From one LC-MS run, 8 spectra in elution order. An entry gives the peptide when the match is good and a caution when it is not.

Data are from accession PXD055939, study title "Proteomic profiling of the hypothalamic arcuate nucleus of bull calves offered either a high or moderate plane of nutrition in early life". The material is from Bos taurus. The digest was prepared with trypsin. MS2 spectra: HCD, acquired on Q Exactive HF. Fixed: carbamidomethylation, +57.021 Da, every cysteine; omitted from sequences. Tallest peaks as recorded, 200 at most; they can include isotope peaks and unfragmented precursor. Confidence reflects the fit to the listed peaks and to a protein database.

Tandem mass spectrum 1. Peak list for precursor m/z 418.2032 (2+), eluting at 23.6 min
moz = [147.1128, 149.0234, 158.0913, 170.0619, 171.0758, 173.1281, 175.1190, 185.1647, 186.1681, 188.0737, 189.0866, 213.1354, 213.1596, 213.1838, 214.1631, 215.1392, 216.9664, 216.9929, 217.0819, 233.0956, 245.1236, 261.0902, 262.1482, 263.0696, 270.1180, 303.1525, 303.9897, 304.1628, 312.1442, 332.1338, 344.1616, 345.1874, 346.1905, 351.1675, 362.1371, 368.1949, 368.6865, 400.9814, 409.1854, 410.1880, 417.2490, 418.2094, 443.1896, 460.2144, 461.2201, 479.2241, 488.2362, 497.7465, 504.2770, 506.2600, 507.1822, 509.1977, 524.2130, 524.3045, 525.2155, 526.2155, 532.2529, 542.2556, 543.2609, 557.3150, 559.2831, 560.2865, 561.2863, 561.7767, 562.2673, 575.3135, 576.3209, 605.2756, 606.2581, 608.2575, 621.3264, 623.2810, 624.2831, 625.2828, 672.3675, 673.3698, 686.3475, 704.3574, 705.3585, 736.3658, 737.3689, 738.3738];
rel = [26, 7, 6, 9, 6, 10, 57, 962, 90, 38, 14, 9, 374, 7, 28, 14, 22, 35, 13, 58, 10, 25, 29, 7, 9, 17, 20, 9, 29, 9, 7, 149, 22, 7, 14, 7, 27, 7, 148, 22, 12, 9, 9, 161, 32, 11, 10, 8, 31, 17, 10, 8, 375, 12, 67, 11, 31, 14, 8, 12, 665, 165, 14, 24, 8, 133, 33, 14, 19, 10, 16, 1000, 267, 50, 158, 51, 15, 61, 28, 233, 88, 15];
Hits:
1) MEASIER (medium, 80%)
2) MEEAVTR (very low, 5%)
Another sequence also explains some of the peaks.
Precursor neutral mass: 834.392 Da
Ions assigned under the best match: 575.3135 -> y5 | 704.3574 -> y6 | 233.0956 -> a2 | 175.1190 -> y1 | 576.3209 -> y5 13C | 504.2770 -> y4 | 705.3585 -> y6 13C | 261.0902 -> b2 | 686.3475 -> y6-H2O | 304.1628 -> y2 | 158.0913 -> y1-NH3

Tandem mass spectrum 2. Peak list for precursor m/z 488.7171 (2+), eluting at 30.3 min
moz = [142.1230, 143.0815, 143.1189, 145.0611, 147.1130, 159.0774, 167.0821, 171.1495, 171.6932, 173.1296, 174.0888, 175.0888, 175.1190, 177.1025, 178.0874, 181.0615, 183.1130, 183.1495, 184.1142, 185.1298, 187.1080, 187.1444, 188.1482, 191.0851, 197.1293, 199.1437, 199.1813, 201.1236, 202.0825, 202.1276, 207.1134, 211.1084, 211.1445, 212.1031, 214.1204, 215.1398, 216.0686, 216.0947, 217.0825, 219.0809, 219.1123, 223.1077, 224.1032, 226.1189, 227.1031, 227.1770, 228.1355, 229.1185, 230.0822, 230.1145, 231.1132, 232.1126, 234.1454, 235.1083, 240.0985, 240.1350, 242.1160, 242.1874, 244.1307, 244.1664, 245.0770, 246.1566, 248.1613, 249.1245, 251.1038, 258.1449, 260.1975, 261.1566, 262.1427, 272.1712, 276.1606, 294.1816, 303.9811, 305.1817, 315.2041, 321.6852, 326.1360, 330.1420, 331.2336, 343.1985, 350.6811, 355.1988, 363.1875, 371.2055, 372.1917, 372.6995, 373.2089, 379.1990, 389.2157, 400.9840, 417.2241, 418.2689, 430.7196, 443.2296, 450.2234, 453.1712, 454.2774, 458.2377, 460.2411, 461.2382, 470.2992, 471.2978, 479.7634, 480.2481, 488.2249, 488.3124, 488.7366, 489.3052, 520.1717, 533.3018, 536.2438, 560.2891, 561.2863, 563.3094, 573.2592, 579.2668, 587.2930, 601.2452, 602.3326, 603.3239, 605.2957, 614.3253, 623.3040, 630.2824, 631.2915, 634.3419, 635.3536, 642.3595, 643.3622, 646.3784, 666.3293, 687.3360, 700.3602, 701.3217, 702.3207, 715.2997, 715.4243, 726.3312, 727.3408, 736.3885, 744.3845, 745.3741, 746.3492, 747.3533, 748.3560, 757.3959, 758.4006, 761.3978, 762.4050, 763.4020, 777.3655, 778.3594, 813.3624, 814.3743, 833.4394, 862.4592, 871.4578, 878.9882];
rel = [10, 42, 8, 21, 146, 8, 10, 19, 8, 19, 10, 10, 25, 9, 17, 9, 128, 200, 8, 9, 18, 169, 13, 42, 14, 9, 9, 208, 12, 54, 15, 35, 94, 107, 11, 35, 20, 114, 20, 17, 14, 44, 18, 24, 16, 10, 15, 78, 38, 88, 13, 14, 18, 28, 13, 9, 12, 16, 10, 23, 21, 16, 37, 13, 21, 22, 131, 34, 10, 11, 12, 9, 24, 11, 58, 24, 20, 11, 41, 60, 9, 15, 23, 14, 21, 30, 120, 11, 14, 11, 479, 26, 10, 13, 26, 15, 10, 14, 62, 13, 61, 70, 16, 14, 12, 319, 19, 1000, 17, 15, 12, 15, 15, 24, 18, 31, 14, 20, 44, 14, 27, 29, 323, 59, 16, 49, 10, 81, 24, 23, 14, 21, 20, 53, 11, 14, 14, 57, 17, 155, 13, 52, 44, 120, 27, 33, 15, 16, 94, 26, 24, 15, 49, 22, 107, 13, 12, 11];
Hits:
1) YSFSEDTK (fairly high, 90%)
Mods: none; Elemental formula: C43H61N9O17; Error: +1.1 ppm; Bonds covered: 6 of 7; Precursor neutral mass: 975.420 Da
Ions assigned: 147.1130 -> y1 | 726.3312 -> y6 | 813.3624 -> y7 | 223.1077 -> a2 | 248.1613 -> y2 | 579.2668 -> y5 | 363.1875 -> y3 | 251.1038 -> b2 | 727.3408 -> y6 13C
Probable second peptide in the scan: NSQLDLASK [z=2] - 202.0825 -> b2 | 234.1454 -> y2 | 305.1817 -> y3 | 330.1420 -> b3 | 418.2689 -> y4 | 646.3784 -> y6

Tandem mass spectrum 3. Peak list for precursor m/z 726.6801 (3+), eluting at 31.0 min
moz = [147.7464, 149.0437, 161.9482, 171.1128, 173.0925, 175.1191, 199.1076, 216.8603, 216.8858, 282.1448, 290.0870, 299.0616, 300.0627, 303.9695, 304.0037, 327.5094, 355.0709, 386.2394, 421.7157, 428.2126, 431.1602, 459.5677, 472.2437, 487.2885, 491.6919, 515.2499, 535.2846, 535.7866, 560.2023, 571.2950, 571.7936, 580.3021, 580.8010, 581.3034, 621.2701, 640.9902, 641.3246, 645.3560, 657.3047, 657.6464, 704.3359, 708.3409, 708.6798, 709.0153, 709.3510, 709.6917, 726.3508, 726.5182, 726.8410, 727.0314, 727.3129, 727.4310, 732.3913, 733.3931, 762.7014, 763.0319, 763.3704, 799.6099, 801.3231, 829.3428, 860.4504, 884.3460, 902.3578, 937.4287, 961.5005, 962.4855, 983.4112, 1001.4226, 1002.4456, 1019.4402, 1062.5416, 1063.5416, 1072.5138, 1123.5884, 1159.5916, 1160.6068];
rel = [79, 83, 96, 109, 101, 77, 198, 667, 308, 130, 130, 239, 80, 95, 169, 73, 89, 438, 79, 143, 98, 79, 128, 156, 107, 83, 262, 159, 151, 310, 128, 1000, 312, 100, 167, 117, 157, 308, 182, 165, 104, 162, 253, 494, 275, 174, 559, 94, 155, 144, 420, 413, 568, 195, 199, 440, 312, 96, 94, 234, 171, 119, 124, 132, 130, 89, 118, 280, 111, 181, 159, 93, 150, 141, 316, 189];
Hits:
1) ATPGM[+15.9949]EESTVPTTQSSATPAAK (fairly high, 90%)
Mods: oxidation on M5; Elemental formula: C89H148N24O37S; Error: +1.2 ppm; Bonds covered: 9 of 21; Precursor neutral mass: 2177.018 Da
Ions assigned: 580.3021 -> y12^2 | 732.3913 -> y8 | 386.2394 -> y4 | 1159.5916 -> y12 | 580.8010 -> y12^2 13C | 571.2950 -> y12-H2O^2 | 645.3560 -> y7 | 1001.4226 -> b10-H2O | 733.3931 -> y8 13C | 1019.4402 -> b10 | 860.4504 -> y9 | 1062.5416 -> y11 | 487.2885 -> y5 | 560.2023 -> internal-PGM[+15.9949]EE | 428.2126 -> internal-PTTQ | 961.5005 -> y10 | 571.7936 -> y12-H2O^2 13C | 472.2437 -> y10-H2O^2 | 902.3578 -> b9-H2O | 173.0925 -> b2 | 581.3034 -> y12^2 13C2 | 431.1602 -> internal-PGM[+15.9949]E | 801.3231 -> b8-H2O | 1063.5416 -> y11 13C | 515.2499 -> internal-PTTQS | 421.7157 -> y9-H2O^2

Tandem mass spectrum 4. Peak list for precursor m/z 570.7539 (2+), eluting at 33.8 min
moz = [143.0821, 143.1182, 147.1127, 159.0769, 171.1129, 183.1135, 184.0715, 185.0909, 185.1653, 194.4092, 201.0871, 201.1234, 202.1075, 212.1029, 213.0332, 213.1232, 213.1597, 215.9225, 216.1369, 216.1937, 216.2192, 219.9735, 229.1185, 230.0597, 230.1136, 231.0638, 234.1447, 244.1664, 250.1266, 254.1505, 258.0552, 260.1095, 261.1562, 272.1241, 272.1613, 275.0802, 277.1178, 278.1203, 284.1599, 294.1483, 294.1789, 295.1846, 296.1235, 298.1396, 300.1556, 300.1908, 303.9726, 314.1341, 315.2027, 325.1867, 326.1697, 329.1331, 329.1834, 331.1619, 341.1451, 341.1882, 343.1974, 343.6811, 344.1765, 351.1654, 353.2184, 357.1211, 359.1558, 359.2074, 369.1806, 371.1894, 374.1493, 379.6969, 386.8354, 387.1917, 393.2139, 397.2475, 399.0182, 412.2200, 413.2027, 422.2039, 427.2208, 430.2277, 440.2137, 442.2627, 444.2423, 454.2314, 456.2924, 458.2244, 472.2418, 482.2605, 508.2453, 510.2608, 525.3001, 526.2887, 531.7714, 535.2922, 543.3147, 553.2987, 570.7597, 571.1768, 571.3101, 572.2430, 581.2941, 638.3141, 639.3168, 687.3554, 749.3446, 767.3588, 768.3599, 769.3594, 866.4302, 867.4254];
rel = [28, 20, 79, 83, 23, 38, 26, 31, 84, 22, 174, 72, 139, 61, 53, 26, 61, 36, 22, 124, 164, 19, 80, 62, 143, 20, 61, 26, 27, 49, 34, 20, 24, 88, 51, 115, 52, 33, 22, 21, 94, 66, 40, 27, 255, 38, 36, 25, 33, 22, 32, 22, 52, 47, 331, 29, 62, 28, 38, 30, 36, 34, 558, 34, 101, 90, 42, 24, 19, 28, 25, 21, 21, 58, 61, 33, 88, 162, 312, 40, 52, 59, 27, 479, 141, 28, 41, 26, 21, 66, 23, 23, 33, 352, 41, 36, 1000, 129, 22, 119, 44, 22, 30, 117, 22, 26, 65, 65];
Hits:
1) NCLDGATDFK (fairly high, 90%)
Mods: only the fixed ones; Elemental formula: C47H73N13O18S; Error: +1.3 ppm; Bonds covered: 6 of 9; Precursor neutral mass: 1139.493 Da
Ions assigned: 638.3141 -> y6 | 275.0802 -> b2 | 294.1789 -> y2 | 147.1127 -> y1 | 866.4302 -> y8 | 639.3168 -> y6 13C | 258.0552 -> b2-NH3 | 510.2608 -> y4 | 581.2941 -> y5

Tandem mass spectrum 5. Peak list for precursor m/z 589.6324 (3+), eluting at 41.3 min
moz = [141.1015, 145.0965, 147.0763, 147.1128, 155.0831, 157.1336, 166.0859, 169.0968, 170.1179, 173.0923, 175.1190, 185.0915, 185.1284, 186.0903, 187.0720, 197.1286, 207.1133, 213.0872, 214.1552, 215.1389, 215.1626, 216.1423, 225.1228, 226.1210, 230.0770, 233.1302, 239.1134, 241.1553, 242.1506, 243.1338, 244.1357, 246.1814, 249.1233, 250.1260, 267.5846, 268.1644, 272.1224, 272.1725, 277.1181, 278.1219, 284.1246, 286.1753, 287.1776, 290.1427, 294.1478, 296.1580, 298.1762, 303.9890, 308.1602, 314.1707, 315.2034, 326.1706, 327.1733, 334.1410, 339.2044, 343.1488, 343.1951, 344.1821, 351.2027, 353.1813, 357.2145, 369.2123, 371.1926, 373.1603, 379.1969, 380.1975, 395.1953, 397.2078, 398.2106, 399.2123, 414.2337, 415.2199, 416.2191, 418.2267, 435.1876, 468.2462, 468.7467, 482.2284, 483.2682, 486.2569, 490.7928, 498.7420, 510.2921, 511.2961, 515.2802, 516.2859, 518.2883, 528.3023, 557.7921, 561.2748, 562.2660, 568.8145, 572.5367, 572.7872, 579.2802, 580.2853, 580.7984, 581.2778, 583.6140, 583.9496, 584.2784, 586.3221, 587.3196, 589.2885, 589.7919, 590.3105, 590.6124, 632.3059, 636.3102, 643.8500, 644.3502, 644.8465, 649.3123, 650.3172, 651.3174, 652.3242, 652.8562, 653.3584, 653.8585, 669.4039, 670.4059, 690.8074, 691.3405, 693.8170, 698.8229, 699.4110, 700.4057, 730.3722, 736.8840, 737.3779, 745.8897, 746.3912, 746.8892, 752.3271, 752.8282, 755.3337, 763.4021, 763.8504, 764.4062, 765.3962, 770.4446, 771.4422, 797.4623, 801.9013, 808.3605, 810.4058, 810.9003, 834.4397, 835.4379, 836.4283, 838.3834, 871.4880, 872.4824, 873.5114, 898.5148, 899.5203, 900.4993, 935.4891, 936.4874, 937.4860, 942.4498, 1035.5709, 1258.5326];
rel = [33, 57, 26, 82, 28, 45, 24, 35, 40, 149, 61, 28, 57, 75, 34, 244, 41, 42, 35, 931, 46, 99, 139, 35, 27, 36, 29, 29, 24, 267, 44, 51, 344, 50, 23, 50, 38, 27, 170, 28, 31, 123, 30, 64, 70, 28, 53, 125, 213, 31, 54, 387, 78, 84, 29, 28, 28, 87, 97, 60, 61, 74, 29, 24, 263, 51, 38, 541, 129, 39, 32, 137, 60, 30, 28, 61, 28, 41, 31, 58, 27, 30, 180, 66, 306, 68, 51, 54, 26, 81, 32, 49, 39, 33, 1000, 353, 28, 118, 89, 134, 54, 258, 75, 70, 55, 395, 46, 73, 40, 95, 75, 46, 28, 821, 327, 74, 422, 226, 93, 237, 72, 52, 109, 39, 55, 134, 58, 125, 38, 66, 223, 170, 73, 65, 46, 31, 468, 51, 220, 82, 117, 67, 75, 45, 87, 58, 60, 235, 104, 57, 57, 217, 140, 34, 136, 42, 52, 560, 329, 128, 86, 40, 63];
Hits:
1) FEGEPATHTQPGVQLR (high, 99%)
Mods: none; Elemental formula: C77H119N23O25; Error: +0.4 ppm; Bonds covered: 10 of 15; Precursor neutral mass: 1765.875 Da
Ions assigned: 652.8562 -> y12^2 | 249.1233 -> a2 | 669.4039 -> y6 | 653.3584 -> y12^2 13C | 745.8897 -> y14^2 | 746.3912 -> y14^2 13C | 277.1181 -> b2 | 898.5148 -> y8 | 643.8500 -> y12-H2O^2 | 653.8585 -> y12^2 13C2 | 334.1410 -> b3 | 644.3502 -> y12-H2O^2 13C | 797.4623 -> y7 | 746.8892 -> y14^2 13C2 | 670.4059 -> y6 13C | 737.3779 -> y14-NH3^2 | 175.1190 -> y1 | 810.9003 -> y15^2 13C | 810.4058 -> y15^2 | 518.2883 -> y9^2 | 250.1260 -> a2 13C | 568.8145 -> y10^2 | 644.8465 -> y12-H2O^2 13C2 | 801.9013 -> y15-NH3^2 | 899.5203 -> y8 13C | 1035.5709 -> y9 | 736.8840 -> y14-H2O^2 | 278.1219 -> b2 13C
Probable second peptide in the scan: EITALAPSTM[+15.9949]K [z=2] - 147.1128 -> y1 | 243.1338 -> b2 | 294.1478 -> y2 | 344.1821 -> b3 | 395.1953 -> y3 | 415.2199 -> b4 | 482.2284 -> y4 | 528.3023 -> b5 | 579.2802 -> y5 | 650.3172 -> y6 | 763.4021 -> y7 | 834.4397 -> y8 | 935.4891 -> y9

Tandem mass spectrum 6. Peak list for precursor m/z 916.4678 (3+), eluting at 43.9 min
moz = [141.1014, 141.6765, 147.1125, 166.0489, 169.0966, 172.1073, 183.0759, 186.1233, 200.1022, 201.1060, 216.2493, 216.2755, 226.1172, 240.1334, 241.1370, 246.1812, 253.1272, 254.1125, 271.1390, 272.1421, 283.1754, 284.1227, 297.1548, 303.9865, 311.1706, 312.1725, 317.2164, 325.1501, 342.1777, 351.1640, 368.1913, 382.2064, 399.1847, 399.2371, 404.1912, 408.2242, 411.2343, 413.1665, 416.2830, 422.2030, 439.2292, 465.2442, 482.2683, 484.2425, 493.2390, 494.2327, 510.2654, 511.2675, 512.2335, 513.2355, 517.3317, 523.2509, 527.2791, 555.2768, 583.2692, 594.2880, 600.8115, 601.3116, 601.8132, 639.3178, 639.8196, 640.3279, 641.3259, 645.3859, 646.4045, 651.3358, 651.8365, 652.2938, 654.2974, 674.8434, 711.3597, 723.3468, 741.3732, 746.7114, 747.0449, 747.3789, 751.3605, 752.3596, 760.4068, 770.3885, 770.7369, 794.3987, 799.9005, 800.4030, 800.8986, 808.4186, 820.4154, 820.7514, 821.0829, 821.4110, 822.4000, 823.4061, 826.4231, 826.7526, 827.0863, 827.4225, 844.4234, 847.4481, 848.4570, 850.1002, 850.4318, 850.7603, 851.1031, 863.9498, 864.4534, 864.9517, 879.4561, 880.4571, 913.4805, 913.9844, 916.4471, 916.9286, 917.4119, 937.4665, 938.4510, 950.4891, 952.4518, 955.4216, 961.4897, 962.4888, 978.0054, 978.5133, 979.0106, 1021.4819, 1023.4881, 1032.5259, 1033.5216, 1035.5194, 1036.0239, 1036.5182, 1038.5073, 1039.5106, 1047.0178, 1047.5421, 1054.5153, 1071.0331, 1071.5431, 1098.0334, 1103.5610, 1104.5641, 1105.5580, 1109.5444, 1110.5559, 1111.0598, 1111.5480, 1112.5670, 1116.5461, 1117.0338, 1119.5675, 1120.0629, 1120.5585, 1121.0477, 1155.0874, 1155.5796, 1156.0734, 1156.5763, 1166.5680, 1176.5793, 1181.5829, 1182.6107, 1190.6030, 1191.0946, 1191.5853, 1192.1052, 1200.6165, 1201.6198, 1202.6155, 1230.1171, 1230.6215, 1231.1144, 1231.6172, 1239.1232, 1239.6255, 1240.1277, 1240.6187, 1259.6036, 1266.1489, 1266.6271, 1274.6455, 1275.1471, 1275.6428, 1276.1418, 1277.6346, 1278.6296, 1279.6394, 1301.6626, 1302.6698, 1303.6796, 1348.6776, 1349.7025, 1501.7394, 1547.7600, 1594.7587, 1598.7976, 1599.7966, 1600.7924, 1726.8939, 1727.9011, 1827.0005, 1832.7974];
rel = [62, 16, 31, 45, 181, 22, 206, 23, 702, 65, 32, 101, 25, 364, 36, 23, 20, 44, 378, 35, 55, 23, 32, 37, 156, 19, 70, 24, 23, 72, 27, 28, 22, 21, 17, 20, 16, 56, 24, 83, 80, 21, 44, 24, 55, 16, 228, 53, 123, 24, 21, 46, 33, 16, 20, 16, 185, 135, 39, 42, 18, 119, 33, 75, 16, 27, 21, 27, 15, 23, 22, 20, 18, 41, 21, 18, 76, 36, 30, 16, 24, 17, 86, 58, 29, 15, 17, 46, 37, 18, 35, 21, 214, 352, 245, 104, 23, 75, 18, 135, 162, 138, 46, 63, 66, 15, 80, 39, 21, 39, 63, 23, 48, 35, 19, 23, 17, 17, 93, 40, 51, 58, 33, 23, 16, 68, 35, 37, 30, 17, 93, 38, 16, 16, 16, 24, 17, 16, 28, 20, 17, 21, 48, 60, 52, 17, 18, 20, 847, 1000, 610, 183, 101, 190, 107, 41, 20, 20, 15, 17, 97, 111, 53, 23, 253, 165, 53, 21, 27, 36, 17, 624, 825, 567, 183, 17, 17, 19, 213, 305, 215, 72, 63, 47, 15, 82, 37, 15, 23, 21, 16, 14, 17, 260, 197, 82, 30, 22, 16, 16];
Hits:
1) AQAPAAPADEVKPAETPAANSDQTVAVK (high, 99%)
Mods: none; Elemental formula: C117H191N33O43; Error: +1.5 ppm; Bonds covered: 25 of 27; Precursor neutral mass: 2746.382 Da
Ions assigned: 1120.0629 -> y22^2 13C | 1119.5675 -> y22^2 | 1239.6255 -> y25^2 13C | 200.1022 -> b2 | 1239.1232 -> y25^2 | 1120.5585 -> y22^2 13C2 | 1240.1277 -> y25^2 13C2 | 271.1390 -> b3 | 240.1334 -> internal-APA | 826.7526 -> y25^3 13C | 1275.1471 -> y26^2 13C | 1598.7976 -> y16 | 1200.6165 -> y12 | 827.0863 -> y25^3 13C2 | 510.2654 -> b6 | 1275.6428 -> y26^2 13C2 | 826.4231 -> y25^3 | 1274.6455 -> y26^2 | 183.0759 -> b2-NH3 | 1599.7966 -> y16 13C | 1155.5796 -> y23^2 13C | 600.8115 -> y12^2 | 1240.6187 -> y25^2 13C3 | 169.0966 -> internal-AP | 1201.6198 -> y12 13C | 850.4318 -> y26^3 13C | 311.1706 -> internal-APAA | 850.7603 -> y26^3 13C2 | 850.1002 -> y26^3 | 601.3116 -> y12^2 13C | 512.2335 -> internal-PADEV | 640.3279 -> internal-PADEVK | 1191.0946 -> y24^2 13C | 1156.0734 -> y23^2 13C2 | 827.4225 -> y25^3 13C3 | 1155.0874 -> y23^2 | 1190.6030 -> y24^2 | 961.4897 -> y9 | 799.9005 -> y16^2 | 422.2030 -> b5-NH3 | 1600.7924 -> y16 13C2 | 1301.6626 -> y13 | 439.2292 -> b5 | 645.3859 -> y6 | 847.4481 -> y8 | 351.1640 -> b4-NH3 | 1276.1418 -> y26^2 13C3 | 317.2164 -> y3 | 1032.5259 -> y10 | 864.4534 -> y17^2 13C | 201.1060 -> b2 13C | 863.9498 -> y17^2 | 141.1014 -> internal-AP-CO | 1111.0598 -> y22-H2O^2 13C | 978.5133 -> y19^2 13C | 800.4030 -> y16^2 13C | 413.1665 -> internal-PADE | 493.2390 -> b6-NH3 | 511.2675 -> b6 13C | 1202.6155 -> y12 13C2 | 978.0054 -> y19^2 | 1110.5559 -> y22-H2O^2 | 523.2509 -> internal-PAAPAD | 254.1125 -> b3-NH3 | 482.2683 -> a6 | 1156.5763 -> y23^2 13C3 | 962.4888 -> y9 13C | 601.8132 -> y12^2 13C2 | 913.9844 -> y18^2 13C | 1035.5194 -> y20^2 | 1302.6698 -> y13 13C | 1231.1144 -> y25-H2O^2 13C2 | 241.1370 -> internal-APA 13C | 272.1421 -> b3 13C | 1033.5216 -> y10 13C | 641.3259 -> internal-PADEVK 13C | 979.0106 -> y19^2 13C2 | 297.1548 -> internal-QAP | 147.1125 -> y1 | 1036.0239 -> y20^2 13C | 760.4068 -> y7 | 1726.8939 -> y17 | 800.8986 -> y16^2 13C2 | 1103.5610 -> y11 | 1230.6215 -> y25-H2O^2 13C | 368.1913 -> b4 | 651.3358 -> y13^2 | 1071.0331 -> y21^2 | 513.2355 -> internal-PADEV 13C | 416.2830 -> y4 | 246.1812 -> y2 | 284.1227 -> internal-PAD | 1021.4819 -> b11 | 172.1073 -> a2 | 399.1847 -> internal-PAET | 1727.9011 -> y17 13C | 517.3317 -> y5 | 913.4805 -> y18^2 | 651.8365 -> y13^2 13C | 1230.1171 -> y25-H2O^2 | 408.2242 -> internal-PAAPA | 1104.5641 -> y11 13C | 253.1272 -> b3-H2O | 312.1725 -> internal-APAA 13C | 848.4570 -> y8 13C | 1105.5580 -> y11 13C2 | 1231.6172 -> y25-H2O^2 13C3 | 1071.5431 -> y21^2 13C | 1036.5182 -> y20^2 13C2 | 1182.6107 -> y12-H2O | 411.2343 -> a5 | 1501.7394 -> y15 | 864.9517 -> y17^2 13C2 | 1303.6796 -> y13 13C2 | 1181.5829 -> y24-H2O^2 | 1547.7600 -> b16

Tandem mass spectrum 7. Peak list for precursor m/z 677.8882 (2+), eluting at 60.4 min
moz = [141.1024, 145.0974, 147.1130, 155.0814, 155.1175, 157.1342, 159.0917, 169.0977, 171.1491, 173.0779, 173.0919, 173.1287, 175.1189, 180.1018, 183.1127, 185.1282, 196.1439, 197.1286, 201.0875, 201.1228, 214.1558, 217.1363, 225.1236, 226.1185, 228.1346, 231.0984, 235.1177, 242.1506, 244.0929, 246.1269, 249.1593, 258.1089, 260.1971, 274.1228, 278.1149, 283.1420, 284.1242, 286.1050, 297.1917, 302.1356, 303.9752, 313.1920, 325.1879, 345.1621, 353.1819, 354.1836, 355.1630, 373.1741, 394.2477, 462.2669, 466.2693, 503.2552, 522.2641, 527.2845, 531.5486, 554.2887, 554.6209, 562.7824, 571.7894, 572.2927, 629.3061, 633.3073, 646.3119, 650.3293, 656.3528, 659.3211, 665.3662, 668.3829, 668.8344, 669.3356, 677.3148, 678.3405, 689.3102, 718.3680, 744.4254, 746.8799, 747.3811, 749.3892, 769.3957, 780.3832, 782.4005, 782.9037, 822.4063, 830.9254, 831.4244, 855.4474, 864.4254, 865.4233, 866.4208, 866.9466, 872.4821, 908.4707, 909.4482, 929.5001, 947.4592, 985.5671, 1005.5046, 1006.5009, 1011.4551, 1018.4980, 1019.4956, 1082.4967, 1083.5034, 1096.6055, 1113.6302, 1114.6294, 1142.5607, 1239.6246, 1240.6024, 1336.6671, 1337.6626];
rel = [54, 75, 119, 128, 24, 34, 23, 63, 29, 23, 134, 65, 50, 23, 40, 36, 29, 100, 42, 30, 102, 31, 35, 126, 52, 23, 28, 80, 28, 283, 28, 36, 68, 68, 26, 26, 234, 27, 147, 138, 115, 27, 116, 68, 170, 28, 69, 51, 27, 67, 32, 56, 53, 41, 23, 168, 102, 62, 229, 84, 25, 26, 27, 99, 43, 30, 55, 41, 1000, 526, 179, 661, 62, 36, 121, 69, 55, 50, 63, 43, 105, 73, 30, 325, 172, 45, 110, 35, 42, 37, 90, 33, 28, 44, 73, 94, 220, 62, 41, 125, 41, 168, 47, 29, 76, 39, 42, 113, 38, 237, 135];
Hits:
1) QLQLQNQELLK (fairly high, 90%)
Mods: none; Elemental formula: C59H103N17O19; Error: +0.2 ppm; Bonds covered: 6 of 10; Precursor neutral mass: 1353.762 Da
Ions assigned: 353.1819 -> b3-NH3 | 744.4254 -> y6 | 147.1130 -> y1 | 214.1558 -> a2 | 985.5671 -> y8 | 872.4821 -> y7 | 242.1506 -> b2 | 1113.6302 -> y9 | 260.1971 -> y2 | 1114.6294 -> y9 13C | 225.1236 -> b2-NH3 | 466.2693 -> b4-NH3 | 1096.6055 -> y9-NH3 | 354.1836 -> b3-NH3 13C
Probable second peptide in the scan: CLAM[+15.9949]DVQAFER [z=2] - 175.1189 -> y1 | 274.1228 -> b2 | 345.1621 -> b3 | 522.2641 -> y4 | 650.3293 -> y5 | 749.3892 -> y6 | 864.4254 -> y7 | 1011.4551 -> y8 | 1082.4967 -> y9

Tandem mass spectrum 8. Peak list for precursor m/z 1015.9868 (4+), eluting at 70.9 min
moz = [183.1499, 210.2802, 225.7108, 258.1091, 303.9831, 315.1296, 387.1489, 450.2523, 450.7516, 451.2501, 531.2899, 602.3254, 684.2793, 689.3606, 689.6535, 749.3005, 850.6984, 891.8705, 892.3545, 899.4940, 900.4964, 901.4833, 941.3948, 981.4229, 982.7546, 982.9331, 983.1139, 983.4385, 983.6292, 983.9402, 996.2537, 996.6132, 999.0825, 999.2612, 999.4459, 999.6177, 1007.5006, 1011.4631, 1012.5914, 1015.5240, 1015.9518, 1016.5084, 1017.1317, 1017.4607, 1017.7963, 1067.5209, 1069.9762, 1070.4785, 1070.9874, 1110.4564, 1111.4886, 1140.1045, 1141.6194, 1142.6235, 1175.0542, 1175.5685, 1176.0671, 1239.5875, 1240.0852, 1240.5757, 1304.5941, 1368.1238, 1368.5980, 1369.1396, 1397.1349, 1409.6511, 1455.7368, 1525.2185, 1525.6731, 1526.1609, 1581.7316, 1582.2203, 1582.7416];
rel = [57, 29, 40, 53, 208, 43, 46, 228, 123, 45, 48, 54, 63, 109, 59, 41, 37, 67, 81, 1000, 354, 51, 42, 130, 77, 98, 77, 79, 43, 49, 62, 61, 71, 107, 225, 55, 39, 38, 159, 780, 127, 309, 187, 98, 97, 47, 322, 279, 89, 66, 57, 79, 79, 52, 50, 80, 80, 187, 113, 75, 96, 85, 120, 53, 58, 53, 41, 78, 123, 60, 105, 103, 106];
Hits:
1) HLEEEEDVEQEESQASLRPLEEQGQELPLSAQQQK (fairly high, 90%)
Mods: none; Elemental formula: C169H270N48O68; Error: +0.9 ppm; Bonds covered: 14 of 34; Precursor neutral mass: 4059.918 Da
Ions assigned: 899.4940 -> y8 | 900.4964 -> y8 13C | 1069.9762 -> b18^2 | 1070.4785 -> b18^2 13C | 450.2523 -> y8^2 | 1239.5875 -> b21^2 | 1012.5914 -> y9 | 981.4229 -> b8 | 450.7516 -> y8^2 13C | 1240.0852 -> b21^2 13C | 689.3606 -> y6 | 1581.7316 -> b27^2 | 1582.2203 -> b27^2 13C | 982.9331 -> b17-H2O^2 | 1070.9874 -> b18^2 13C2 | 1368.1238 -> b23^2 | 983.4385 -> b17-H2O^2 13C | 1140.1045 -> y20^2 | 1141.6194 -> y10 | 891.8705 -> b15^2 | 1110.4564 -> b9 | 684.2793 -> b11^2 | 602.3254 -> y5 | 258.1091 -> internal-EQ | 1142.6235 -> y10 13C | 1175.0542 -> b20^2 | 983.9402 -> b17-H2O^2 13C2 | 531.2899 -> y4 | 387.1489 -> internal-EQE | 451.2501 -> y8^2 13C2 | 315.1296 -> internal-EQG | 749.3005 -> b6-H2O | 1011.4631 -> parent-H2O^4